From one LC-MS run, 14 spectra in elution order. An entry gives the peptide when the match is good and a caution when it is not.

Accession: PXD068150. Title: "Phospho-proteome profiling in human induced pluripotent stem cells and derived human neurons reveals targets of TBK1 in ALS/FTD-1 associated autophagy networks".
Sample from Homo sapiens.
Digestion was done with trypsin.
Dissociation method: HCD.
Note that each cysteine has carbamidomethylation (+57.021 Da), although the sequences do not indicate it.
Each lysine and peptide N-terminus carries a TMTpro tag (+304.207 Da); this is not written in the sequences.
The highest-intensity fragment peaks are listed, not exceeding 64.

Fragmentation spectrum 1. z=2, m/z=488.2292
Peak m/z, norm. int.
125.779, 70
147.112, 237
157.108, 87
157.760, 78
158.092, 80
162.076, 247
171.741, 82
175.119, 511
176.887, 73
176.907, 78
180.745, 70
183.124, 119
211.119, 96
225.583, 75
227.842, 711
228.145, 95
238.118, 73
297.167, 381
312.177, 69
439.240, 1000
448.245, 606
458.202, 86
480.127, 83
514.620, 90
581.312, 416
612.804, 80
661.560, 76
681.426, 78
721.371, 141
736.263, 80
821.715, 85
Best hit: no peptide assigned
Observed mass: 974.444 Da

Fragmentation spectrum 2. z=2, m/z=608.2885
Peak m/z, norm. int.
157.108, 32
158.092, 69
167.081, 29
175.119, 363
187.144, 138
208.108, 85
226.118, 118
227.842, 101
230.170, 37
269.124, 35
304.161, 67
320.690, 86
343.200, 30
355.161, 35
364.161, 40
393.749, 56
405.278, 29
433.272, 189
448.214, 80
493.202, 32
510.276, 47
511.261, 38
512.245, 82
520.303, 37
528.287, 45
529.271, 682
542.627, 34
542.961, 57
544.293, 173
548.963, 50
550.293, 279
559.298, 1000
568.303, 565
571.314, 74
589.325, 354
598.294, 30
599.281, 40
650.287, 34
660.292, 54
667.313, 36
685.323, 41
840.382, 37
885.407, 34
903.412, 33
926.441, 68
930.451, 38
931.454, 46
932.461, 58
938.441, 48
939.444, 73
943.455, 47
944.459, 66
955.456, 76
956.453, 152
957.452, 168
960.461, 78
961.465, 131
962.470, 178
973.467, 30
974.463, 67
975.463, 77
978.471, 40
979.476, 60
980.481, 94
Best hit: QSS(ph)PQER
Reliability: 65%
Other possibilities: none of these, probability 35%
Observed mass: 1214.562 Da
Fragment assignments: y1+ = 175.12; y2+ = 304.16; y4+ = 529.27; b1+ = 433.27; b2+ = 520.30; y1-H2O+ = 157.11; y1-NH3+ = 158.09; y4-H2O+ = 511.26; y4-NH3+ = 512.25; y5-H3PO4+ = 598.29; y6-H3PO4+ = 685.32; b3-H3PO4+ = 589.33; a1+ = 405.28; parent-H3PO4++ = 559.30; parent-H2O++ = 599.28; internal PQ = 226.12; internal PQE = 355.16

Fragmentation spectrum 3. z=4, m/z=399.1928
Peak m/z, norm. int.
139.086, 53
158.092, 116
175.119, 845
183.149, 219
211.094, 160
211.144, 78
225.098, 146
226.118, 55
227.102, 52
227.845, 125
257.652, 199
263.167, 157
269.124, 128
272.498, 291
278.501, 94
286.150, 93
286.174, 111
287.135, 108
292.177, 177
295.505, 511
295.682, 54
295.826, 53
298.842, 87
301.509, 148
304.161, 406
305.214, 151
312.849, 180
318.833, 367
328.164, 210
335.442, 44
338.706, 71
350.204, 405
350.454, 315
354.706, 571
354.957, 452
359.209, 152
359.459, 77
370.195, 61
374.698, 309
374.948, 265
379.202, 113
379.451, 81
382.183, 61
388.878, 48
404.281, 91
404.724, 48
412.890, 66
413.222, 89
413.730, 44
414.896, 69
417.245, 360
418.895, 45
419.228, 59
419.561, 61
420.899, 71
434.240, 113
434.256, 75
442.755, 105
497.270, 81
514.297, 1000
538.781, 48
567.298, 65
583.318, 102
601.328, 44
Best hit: ERS(ph)RS(ph)PIER
Reliability: 90%
Chemical formula: C53[13C]7H107N19[15N]2O25P2
Calculated monoisotopic mass: 1592.7398 Da
Backbone bonds with an ion: 6 of 8
Observed mass: 1592.742 Da
Fragment assignments: y1+ = 175.12; y2+ = 304.16; y3+ = 417.25; y4+ = 514.30; y4++ = 257.65; b1+ = 434.26; b2++ = 295.68; y1-NH3+ = 158.09; y2-H2O+ = 286.15; y2-NH3+ = 287.14; y4-NH3+ = 497.27; y5-H3PO4+ = 583.32; parent-H3PO4++++ = 374.70; whole tag = 305.21; parent-H3PO4++++ M+1 = 374.95

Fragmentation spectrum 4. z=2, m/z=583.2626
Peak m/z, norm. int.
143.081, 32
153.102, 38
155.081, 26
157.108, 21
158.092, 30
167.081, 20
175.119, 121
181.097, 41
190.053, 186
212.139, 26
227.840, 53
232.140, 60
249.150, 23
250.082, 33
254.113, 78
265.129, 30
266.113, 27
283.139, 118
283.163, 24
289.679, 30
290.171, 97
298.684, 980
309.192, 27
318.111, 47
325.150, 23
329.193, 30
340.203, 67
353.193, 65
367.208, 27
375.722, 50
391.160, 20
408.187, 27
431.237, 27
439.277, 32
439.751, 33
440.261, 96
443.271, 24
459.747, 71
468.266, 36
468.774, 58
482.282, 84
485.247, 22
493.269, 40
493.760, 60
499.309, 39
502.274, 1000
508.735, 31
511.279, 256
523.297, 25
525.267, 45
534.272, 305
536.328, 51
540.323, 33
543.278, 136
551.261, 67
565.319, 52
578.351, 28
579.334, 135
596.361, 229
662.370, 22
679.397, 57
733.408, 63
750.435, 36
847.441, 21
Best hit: unassigned
Observed mass: 1164.511 Da

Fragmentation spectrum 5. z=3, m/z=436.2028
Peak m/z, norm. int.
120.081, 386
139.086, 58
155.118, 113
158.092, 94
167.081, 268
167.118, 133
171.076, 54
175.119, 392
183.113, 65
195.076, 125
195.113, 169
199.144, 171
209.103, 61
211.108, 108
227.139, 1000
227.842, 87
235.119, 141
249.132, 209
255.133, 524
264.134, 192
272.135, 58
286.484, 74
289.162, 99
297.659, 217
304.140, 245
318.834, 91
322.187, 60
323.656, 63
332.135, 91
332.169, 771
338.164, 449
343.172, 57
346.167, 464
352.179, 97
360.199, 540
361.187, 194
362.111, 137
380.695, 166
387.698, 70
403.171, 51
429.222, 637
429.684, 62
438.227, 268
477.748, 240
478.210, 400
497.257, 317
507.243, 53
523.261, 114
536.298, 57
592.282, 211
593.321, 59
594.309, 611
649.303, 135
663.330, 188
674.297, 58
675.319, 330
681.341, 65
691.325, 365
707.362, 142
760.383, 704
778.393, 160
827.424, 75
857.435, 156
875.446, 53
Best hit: unknown
Observed mass: 1305.587 Da

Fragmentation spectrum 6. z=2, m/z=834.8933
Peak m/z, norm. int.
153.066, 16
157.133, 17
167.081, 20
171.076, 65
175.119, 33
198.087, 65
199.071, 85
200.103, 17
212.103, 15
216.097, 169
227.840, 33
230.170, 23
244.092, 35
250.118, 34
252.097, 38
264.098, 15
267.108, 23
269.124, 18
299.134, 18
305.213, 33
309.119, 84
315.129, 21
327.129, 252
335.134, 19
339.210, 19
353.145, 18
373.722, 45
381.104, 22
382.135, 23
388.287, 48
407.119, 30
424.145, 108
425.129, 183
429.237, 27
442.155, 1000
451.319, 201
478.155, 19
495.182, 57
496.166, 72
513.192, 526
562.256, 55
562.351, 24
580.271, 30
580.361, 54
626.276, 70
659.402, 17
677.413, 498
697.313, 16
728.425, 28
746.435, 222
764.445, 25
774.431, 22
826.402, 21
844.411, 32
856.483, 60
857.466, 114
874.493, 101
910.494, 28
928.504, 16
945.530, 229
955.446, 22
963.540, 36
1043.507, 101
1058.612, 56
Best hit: unassigned
Observed mass: 1667.772 Da

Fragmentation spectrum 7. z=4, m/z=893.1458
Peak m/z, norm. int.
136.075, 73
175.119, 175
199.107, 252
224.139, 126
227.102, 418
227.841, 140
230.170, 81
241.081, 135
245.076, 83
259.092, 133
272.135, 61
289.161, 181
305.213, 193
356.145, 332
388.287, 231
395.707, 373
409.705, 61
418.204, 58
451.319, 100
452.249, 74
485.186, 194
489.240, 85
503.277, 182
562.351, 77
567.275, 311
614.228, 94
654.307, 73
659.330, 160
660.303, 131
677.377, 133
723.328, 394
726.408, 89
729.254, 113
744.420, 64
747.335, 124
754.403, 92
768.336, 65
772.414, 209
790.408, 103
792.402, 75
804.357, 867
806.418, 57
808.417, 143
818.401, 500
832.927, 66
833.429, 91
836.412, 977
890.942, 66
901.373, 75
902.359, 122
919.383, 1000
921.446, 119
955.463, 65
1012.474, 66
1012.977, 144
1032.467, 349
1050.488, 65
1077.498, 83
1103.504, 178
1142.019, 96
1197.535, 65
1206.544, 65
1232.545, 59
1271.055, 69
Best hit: M(ox)DSS(ph)LPEEEEDEDKEAINGSGNAENR
Reliability: 85%
Other possibilities: none of these, probability 15%
Chemical formula: C128[13C]14H228N35[15N]4O63PS
Calculated monoisotopic mass: 3568.5646 Da
Backbone bonds with an ion: 10 of 25
Observed mass: 3568.554 Da
Fragment assignments: y1+ = 175.12; y2+ = 289.16; y3+ = 418.20; y4+ = 489.24; y6+ = 660.30; y7+ = 747.34; y8+ = 804.36; b1+ = 452.25; b2+ = 567.28; b3+ = 654.31; y2-NH3+ = 272.14; y9-NH3+ = 901.37; b2-CH4SO+ = 503.28; b4-H3PO4+ = 723.33; b5-H3PO4+ = 836.41; internal PEE = 356.15; internal PEEE = 485.19; internal PEEEE = 614.23; internal EDK = 677.38; internal PEEEED = 729.25; internal DEDK = 792.40; internal EDKE = 806.42; whole tag = 305.21

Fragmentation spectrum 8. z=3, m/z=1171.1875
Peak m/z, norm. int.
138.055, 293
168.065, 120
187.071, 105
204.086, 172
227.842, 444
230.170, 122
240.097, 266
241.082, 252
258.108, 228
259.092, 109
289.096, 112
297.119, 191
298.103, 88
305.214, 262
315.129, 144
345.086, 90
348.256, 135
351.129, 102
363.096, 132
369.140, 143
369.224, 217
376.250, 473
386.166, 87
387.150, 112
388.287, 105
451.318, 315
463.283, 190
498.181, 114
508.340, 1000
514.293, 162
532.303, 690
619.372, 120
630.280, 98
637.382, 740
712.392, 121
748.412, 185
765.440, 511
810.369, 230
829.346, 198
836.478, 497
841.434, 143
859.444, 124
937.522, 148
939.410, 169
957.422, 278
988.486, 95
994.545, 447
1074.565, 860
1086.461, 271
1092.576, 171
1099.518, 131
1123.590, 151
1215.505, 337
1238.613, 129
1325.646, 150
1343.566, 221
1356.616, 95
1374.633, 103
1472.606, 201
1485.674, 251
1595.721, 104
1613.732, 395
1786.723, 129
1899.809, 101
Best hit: not identified
Observed mass: 3510.541 Da

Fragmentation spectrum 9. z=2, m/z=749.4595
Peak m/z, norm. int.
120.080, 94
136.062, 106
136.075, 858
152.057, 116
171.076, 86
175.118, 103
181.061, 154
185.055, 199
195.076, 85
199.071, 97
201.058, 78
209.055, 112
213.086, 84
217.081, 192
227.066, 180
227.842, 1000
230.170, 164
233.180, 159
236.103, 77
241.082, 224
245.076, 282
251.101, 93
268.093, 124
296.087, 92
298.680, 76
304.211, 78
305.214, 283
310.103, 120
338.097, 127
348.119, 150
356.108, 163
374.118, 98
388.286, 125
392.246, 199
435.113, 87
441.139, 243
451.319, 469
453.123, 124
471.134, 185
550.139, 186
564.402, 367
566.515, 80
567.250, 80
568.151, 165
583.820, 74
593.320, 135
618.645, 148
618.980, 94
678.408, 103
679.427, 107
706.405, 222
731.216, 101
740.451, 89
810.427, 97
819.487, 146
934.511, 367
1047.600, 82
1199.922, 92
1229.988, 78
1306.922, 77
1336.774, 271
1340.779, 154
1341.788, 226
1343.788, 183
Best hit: SSNLLDLK
Reliability: 85%
Other possibilities: none of these, probability 15%
Chemical formula: C54[13C]14H118N12[15N]4O20
Calculated monoisotopic mass: 1496.9059 Da
Backbone bonds with an ion: 6 of 7
Observed mass: 1496.904 Da
Fragment assignments: y1+ = 451.32; y2+ = 564.40; y3+ = 679.43; b1+ = 392.25; b3+ = 593.32; b4+ = 706.41; b5+ = 819.49; b6+ = 934.51; b7+ = 1047.60; a4+ = 678.41; parent-H2O++ = 740.45; whole tag = 305.21

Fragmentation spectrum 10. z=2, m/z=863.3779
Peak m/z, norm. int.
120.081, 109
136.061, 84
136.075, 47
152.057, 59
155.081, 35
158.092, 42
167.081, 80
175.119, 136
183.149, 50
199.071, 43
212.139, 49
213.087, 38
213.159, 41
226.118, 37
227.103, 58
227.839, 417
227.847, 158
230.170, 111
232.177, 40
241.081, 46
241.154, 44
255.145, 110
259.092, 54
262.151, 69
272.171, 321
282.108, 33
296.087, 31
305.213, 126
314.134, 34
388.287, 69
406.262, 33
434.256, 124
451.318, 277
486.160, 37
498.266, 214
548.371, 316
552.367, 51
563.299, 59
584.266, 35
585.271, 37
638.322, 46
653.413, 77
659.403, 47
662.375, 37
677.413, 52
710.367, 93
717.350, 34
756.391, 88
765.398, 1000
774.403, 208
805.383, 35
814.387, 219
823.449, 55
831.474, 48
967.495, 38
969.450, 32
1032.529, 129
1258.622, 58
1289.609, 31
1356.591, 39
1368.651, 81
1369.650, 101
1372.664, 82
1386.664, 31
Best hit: EEFLS(ph)AS(ph)PEPR
Reliability: 90%
Chemical formula: C63[13C]7H111N15[15N]2O29P2
Calculated monoisotopic mass: 1724.7384 Da
Backbone bonds with an ion: 7 of 10
Observed mass: 1724.741 Da
Fragment assignments: y1+ = 175.12; y2+ = 272.17; y4+ = 498.27; b1+ = 434.26; b2+ = 563.30; b3+ = 710.37; b4+ = 823.45; y1-NH3+ = 158.09; y2-NH3+ = 255.15; y6-H3PO4+ = 638.32; b9-H3PO4+ = 1356.59; a1+ = 406.26; parent-H3PO4++ = 814.39; Imm-F = 120.08; whole tag = 305.21

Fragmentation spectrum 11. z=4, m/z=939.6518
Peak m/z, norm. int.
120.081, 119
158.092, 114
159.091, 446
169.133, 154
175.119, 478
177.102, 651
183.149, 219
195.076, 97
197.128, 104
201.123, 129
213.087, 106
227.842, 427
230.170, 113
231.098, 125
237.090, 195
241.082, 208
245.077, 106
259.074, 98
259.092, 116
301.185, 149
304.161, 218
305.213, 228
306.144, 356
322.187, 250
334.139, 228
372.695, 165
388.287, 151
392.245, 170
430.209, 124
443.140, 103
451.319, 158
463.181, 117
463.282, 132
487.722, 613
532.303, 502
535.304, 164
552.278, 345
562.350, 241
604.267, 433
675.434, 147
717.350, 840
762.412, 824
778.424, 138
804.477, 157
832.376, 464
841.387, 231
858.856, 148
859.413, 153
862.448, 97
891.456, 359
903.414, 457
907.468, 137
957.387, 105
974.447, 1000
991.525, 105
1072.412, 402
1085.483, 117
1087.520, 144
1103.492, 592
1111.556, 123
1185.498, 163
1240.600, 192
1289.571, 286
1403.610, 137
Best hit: unknown
Observed mass: 3754.578 Da

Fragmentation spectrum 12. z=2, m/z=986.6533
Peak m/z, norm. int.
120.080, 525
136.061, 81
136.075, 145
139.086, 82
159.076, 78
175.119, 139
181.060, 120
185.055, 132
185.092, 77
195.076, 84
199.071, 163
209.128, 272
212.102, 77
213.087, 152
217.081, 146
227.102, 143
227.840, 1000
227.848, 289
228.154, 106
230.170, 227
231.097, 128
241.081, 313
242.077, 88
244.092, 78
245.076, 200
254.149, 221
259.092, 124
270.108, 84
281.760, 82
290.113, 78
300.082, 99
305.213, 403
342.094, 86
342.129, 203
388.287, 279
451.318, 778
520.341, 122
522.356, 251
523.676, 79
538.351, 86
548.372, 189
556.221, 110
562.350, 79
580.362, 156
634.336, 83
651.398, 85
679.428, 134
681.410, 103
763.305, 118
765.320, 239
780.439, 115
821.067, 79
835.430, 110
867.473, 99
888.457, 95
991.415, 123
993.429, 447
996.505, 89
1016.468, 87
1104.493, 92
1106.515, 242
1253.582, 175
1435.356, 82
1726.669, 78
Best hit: not identified
Observed mass: 1971.292 Da

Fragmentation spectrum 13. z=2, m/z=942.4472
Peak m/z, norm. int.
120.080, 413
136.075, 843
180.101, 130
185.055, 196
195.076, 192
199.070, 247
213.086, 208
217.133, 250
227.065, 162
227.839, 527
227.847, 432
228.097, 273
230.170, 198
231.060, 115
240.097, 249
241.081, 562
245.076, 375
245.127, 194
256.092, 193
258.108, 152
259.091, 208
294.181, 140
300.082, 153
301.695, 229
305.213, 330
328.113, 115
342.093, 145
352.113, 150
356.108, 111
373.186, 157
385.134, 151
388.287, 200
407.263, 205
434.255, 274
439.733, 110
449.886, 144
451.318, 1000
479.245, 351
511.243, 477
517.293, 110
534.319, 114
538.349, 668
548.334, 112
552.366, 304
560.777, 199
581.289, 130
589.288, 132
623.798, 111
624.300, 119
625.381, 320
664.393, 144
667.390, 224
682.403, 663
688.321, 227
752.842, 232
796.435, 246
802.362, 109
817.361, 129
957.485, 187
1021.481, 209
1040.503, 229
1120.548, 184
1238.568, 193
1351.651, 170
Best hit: unassigned
Observed mass: 1882.880 Da

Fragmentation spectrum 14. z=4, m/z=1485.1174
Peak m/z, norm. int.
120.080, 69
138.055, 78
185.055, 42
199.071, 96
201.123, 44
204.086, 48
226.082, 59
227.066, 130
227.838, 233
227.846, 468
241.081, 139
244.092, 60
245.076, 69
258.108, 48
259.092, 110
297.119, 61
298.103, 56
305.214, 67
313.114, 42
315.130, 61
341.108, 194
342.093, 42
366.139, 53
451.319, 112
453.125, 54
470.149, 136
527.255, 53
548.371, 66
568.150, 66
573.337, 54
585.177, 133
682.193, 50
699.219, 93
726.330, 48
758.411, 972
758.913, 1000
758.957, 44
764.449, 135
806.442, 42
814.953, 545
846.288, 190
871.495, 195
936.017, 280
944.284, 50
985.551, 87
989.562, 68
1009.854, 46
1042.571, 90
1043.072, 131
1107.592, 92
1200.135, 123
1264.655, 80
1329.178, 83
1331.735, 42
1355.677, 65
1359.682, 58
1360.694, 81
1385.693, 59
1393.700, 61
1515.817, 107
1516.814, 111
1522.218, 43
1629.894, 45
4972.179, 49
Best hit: unidentified
Observed mass: 5936.440 Da